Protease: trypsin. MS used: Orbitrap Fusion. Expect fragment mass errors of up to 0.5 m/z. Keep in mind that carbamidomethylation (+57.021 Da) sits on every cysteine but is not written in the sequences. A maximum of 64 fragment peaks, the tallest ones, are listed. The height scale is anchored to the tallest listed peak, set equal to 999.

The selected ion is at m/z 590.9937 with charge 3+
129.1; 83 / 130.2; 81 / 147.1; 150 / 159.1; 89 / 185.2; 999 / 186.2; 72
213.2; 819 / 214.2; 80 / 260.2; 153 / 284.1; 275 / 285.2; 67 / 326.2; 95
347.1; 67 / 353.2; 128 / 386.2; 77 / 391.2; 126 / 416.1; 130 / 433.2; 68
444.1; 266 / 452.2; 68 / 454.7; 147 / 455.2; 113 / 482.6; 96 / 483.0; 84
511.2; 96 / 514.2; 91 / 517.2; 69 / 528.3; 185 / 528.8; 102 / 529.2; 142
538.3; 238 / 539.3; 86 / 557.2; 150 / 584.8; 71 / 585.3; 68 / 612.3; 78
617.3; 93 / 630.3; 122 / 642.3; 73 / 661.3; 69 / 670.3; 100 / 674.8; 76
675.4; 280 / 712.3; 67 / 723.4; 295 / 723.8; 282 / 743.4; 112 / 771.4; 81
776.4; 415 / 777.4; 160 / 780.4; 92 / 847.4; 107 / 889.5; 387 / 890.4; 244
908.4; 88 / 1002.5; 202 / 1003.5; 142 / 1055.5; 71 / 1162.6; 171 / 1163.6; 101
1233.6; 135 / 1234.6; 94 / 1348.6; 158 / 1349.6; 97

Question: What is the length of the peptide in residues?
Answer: Residues: 15.

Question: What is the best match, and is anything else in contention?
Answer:
  VILPDACILTHFMLK	99%

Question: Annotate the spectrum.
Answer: 129.1: y_1-18, 147.1: y_1, 185.2: a_2, 213.2: b_2, 260.2: y_2, 326.2: b_3, 391.2: y_3, 482.6: y_12^3+, 538.3: y_4 or b_5, 585.3: precursor-18^3+, 617.3: y_10^2+ or b_11^2+, 674.8: y_11^2+, 675.4: y_5, 723.4: y_12^2+, 776.4: y_6, 777.4: y_6 iso1, 780.4: y_13^2+, 889.5: y_7, 890.4: y_7 iso1, 1002.5: y_8, 1003.5: y_8 iso1, 1162.6: y_9, 1163.6: y_9 iso1, 1233.6: y_10 or b_11, 1348.6: y_11, 1349.6: y_11 iso1

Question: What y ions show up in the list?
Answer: y1, y2, y3, y5, y6, y7, y8, y9, y11, y12 and y13.

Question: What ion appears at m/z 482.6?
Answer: You are looking at y_12^3+ at m/z 482.6, which corresponds to the last 12 residues (PDACILTHFMLK), charge 3+.

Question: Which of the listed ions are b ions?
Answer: b2 and b3.